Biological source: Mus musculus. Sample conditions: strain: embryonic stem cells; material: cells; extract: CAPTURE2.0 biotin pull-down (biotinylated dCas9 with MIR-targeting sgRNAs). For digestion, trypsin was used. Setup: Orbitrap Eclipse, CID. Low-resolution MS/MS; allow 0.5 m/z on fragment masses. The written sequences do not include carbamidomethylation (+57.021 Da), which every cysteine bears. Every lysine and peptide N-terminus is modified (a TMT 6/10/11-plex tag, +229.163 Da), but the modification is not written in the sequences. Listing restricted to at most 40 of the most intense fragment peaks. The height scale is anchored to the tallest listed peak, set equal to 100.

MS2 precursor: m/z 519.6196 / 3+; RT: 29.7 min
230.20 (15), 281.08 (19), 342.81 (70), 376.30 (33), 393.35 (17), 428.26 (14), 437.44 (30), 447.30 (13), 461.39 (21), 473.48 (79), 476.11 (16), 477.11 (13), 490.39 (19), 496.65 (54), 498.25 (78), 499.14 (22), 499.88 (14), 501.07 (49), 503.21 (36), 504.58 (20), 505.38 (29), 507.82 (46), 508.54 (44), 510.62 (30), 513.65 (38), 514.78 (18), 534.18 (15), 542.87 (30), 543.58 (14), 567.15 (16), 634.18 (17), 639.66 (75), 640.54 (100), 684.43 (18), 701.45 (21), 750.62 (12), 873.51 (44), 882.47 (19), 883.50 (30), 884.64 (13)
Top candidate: EHFETPNPK, 0.95
Formula: C65[13C]8H111N15[15N]2O20; Calculated monoisotopic mass: 1555.8400 Da; Precursor error: -2.0 ppm; Matched intensity: 30%; From protein: Proliferation marker protein Ki-67 (Mki67, E9PVX6); Organism: Mus musculus; Order taken from the database: E1-E4, P6-N7
Fragment ions: y4^2 342.81; y1 376.30; y5^2 393.35; b5-H2O^2 428.26; b5^2 437.44; y2 473.48; parent-H2O^3 513.65; b7^2 542.87; y4 684.43; b5 873.51